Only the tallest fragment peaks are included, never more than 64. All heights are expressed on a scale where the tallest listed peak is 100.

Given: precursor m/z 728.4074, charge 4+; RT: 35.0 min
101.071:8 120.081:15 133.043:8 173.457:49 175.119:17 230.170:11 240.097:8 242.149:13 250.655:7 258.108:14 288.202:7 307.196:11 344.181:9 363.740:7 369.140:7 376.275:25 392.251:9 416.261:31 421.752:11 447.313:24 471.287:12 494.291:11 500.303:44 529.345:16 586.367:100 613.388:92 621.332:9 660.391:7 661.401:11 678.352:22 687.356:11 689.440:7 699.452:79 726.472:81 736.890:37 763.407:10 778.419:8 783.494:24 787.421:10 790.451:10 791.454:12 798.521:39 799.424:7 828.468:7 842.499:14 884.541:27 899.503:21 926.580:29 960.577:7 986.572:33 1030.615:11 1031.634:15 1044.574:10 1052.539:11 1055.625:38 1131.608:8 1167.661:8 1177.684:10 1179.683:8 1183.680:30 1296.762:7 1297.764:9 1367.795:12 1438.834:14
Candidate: (tmt)-AAQLIGTC(cam)SQNVAAIQEQVLGLGALR - 99%
Mods: a TMT 6/10/11-plex tag on the N-terminus and carbamidomethylation on C8; Chemical formula: C122[13C]4H217N36[15N]O39S; Calculated mass: 2909.5960 Da; Precursor mass error: +1.6 ppm; Explained intensity: 61%; Protein: Hsp70-binding protein 1 (HSPBP1, Q9NZL4); Position in protein: 165-190; Precursor neutral mass: 2909.600 Da; Order not shown by the fragments: A1-Q3, Q10-V12, G23-A24
Peak identities:
101.071,Imm-Q
133.043,Imm-C(cam)
175.119,y1
230.170,cleaved tag
240.097,internal QE-H2O
242.149,internal QL
258.108,internal QE
288.202,y2
416.261,y4
500.303,b3
529.345,y5
586.367,y6
613.388,b4
699.452,y7
726.472,b5
783.494,b6
798.521,y8
884.541,b7
926.580,y9
1044.574,b8
1055.625,y10
1131.608,b9
1183.680,y11
1296.762,y12
1297.764,y12 iso1
1367.795,y13
1438.834,y14

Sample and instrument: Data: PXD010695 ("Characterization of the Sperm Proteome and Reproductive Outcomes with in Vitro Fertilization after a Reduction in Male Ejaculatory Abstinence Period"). Sample source (organism): Homo sapiens. Sample details: material: sperm from semen; clinical group: normal. Cleaved with trypsin. Mass spectrometer Orbitrap Fusion, fragmentation HCD.